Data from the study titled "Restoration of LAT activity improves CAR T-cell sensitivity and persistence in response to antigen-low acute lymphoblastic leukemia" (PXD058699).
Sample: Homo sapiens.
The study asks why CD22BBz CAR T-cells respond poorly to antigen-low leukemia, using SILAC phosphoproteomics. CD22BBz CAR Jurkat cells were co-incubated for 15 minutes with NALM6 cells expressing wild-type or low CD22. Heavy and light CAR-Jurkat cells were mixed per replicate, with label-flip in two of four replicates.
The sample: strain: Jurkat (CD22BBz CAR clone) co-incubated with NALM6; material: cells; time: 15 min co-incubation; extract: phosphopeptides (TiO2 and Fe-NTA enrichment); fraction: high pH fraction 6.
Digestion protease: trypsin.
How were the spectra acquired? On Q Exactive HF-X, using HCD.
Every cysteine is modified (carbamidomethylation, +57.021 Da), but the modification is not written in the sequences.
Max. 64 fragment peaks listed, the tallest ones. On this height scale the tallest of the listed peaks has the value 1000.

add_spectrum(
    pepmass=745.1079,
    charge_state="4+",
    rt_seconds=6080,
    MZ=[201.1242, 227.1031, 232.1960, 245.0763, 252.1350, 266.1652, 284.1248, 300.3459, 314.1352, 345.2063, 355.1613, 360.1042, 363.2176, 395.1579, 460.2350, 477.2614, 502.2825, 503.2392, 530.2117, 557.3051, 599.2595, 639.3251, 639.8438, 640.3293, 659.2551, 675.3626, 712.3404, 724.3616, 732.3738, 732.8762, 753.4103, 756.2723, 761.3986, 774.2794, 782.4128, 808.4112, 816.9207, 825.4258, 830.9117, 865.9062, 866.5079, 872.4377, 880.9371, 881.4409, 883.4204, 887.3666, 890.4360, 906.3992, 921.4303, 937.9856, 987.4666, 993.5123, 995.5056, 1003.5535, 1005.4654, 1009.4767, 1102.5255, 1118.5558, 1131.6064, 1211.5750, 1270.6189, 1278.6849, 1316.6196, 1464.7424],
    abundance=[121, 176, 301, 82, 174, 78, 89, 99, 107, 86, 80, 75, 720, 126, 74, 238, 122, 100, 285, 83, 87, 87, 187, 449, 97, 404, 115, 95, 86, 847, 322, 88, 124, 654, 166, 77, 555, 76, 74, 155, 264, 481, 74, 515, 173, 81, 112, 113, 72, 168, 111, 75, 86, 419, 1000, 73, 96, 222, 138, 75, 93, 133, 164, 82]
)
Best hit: VK[Label:2H(4)]PESTDEDLES[Phospho]VDAFQHLIYNPDK[Label:2H(4)]
Confidence in the match: 99%
Modifications: a SILAC label on K2, phosphorylation on S12 and a SILAC label on K25
Calculated mass: 2976.3881 Da
Share of listed intensity explained: 76%
Bond coverage: 17 of 24
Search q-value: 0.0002
Species: Homo sapiens
Residues whose order the peaks leave open: V1-K2, P3-D7, H18-L19, D24-K25
Fragment matches:
* 227.10 = internal-PE
* 232.20 = b2
* 245.08 = internal-DE
* 266.17 = y2
* 314.14 = internal-PES
* 345.21 = y3-H2O
* 360.10 = internal-DED
* 363.22 = y3
* 460.24 = y4-NH3
* 477.26 = y4
* 502.28 = y8++
* 503.24 = b9++
* 530.21 = internal-PESTD
* 557.31 = y9-H2O++
* 639.84 = y10++
* 640.33 = y5
* 659.26 = internal-PESTDE
* 675.36 = y11++
* 724.36 = y12-NH3++
* 732.88 = y12++
* 753.41 = y6
* 761.40 = b7
* 782.41 = y13++
* 816.92 = y14-H3PO4++
* 865.91 = y14++
* 872.44 = b8-H2O
* 881.44 = y15-H3PO4++
* 890.44 = b8
* 921.43 = y15-H2O++
* 937.99 = y16-H3PO4++
* 987.47 = b9-H2O
* 995.51 = y17-H3PO4++
* 1003.55 = y8
* 1005.47 = b9
* 1118.56 = b10
* 1131.61 = y9
* 1211.58 = y21-H3PO4++
* 1278.68 = y10
* 1316.62 = b12-H3PO4
* 1464.74 = y12